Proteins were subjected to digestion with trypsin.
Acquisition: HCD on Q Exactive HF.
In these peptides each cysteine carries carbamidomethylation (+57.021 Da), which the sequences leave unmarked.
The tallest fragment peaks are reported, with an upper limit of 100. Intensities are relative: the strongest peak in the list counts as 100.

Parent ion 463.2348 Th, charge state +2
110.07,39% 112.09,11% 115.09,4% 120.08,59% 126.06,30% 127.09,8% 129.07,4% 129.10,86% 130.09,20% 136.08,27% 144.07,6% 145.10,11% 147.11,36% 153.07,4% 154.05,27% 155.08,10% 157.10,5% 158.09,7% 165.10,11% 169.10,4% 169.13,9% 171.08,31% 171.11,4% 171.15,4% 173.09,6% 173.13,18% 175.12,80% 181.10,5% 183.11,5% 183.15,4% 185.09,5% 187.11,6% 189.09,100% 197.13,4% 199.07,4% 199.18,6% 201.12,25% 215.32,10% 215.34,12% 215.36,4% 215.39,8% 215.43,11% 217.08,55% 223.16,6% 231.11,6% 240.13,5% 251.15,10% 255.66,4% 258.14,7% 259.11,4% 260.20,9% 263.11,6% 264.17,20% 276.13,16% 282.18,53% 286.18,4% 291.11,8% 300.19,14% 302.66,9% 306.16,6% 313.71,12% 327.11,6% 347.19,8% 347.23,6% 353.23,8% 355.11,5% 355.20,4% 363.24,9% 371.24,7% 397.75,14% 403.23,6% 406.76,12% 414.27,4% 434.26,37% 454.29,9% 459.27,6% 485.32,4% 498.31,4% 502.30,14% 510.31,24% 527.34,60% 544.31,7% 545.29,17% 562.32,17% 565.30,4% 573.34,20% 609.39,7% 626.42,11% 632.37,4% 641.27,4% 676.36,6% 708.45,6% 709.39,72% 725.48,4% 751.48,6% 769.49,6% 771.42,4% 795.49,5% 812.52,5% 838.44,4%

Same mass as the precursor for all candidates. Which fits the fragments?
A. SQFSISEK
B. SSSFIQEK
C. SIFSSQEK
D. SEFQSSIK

The answer is D, SEFQSSIK. The counts of b and y ions that match are 2 for A, 2 for B, 3 for C and 9 for D.

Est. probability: 0.99
Peak assignments: {"F immonium": 120.08, "y1-H2O": 129.10, "y1-NH3": 130.09, "y1": 147.11, "a2": 189.09, "b2-H2O": 199.07, "b2": 217.08, "y2": 260.20, "y3": 347.23, "y6^2": 355.20, "y4": 434.26, "y5-H2O": 544.31, "y5-NH3": 545.29, "y5": 562.32, "y6": 709.39, "y7": 838.44}